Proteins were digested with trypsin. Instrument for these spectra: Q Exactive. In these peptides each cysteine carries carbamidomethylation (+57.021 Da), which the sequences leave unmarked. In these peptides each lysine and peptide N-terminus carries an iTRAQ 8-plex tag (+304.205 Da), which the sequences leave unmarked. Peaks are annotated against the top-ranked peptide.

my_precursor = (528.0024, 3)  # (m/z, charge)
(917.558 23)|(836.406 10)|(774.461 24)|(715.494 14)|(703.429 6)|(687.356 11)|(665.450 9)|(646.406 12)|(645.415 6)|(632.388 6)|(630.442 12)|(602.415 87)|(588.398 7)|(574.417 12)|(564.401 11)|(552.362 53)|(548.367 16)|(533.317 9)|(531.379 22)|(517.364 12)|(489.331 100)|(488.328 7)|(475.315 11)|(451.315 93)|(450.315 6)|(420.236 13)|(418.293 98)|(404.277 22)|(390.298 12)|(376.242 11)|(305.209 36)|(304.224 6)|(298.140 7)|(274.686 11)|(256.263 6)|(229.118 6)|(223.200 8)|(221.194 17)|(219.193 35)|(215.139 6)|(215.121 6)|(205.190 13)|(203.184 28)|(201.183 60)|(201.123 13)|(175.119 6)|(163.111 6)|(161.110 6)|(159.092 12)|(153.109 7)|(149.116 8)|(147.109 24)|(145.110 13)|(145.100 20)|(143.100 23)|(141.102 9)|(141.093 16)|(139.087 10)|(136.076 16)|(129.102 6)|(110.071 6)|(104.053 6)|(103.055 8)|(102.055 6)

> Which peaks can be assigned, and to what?
451.315: y1 +K | 552.362: y2 +T | 665.450: y3 +L | 418.293: b1 +I | 489.331: b2 +A | 602.415: b3 +L | 715.494: b4 +L | 917.558: b6 +SD | 390.298: a1 | 574.417: a3 | 201.123: LS internal | 215.139: LT internal | 229.118: DL internal | 305.209: cleaved tag

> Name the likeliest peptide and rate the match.
1. IALLSDLTK - 0.99

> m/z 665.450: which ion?
m/z: 665.450 | Ion: y3 | Description: the last 3 residues (LTK), charge 1+

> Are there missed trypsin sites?
There are none.

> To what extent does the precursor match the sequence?
Theory gives m/z 528.0060; the error is then -6.9 ppm.

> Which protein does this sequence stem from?
Thioredoxin-dependent peroxide reductase, mitochondrial (PRDX3, P30048), residues 158 to 166.